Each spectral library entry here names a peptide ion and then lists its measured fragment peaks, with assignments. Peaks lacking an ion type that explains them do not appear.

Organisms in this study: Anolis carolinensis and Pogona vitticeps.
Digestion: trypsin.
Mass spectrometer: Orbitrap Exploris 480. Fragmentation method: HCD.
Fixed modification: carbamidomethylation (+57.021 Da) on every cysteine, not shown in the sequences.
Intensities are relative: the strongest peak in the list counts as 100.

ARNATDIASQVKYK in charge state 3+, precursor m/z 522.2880
129.103 | 42% y1-H2O
130.087 | 12% y1-NH3
147.114 | 20% y1
211.120 | 7% b2-NH3
310.178 | 5% y2
315.160 | 12% b6^2+
386.206 | 7% internal ASQV
438.274 | 7% y3
468.784 | 6% y8^2+
514.279 | 6% b5
516.292 | 6% precursor-H2O^3+
537.341 | 15% y4
629.301 | 100% b6
665.396 | 5% y5
742.391 | 29% b7
752.433 | 27% y6
805.449 | 45% y7-H2O
813.421 | 12% b8
823.474 | 22% y7
Match confidence: 0.99

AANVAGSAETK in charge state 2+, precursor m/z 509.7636
115.087 | 21% a2
129.103 | 4% y1-H2O
130.087 | 2% y1-NH3
143.082 | 23% b2
147.113 | 5% y1
173.093 | 5% internal AE-CO
186.090 | 8% internal AN
186.124 | 28% internal NV-CO
201.088 | 4% internal AE
214.120 | 10% internal NV
229.131 | 1% a3
230.152 | 3% y2-H2O
248.162 | 20% y2
257.126 | 48% b3
285.157 | 4% internal ANV
302.136 | 3% internal AET
328.201 | 13% a4
339.168 | 5% b4-NH3
356.196 | 8% b4
359.194 | 6% y3-H2O
377.205 | 4% y3
427.233 | 2% b5
448.242 | 5% y4
501.251 | 2% precursor-NH3^2+
535.281 | 5% y5
574.286 | 4% y6-H2O
592.296 | 48% y6
645.321 | 5% y7-H2O
663.332 | 100% y7
762.403 | 15% y8
859.424 | 4% y9-NH3
876.447 | 12% y9
947.490 | 2% y10
Match confidence: 0.99

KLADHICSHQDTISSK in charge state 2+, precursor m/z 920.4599
129.103 | 52% y1-H2O
321.178 | 100% y3
428.252 | 67% b4
535.304 | 41% y5
565.320 | 49% b5
678.398 | 48% b6
694.821 | 60% b12-H2O^2+
703.835 | 68% b12^2+
778.397 | 36% y7
799.869 | 61% y14^2+
803.881 | 53% b14^2+
911.446 | 64% precursor-H2O^2+
911.947 | 84% precursor-NH3^2+
1162.522 | 75% y10
1412.677 | 48% y12
Match confidence: 0.99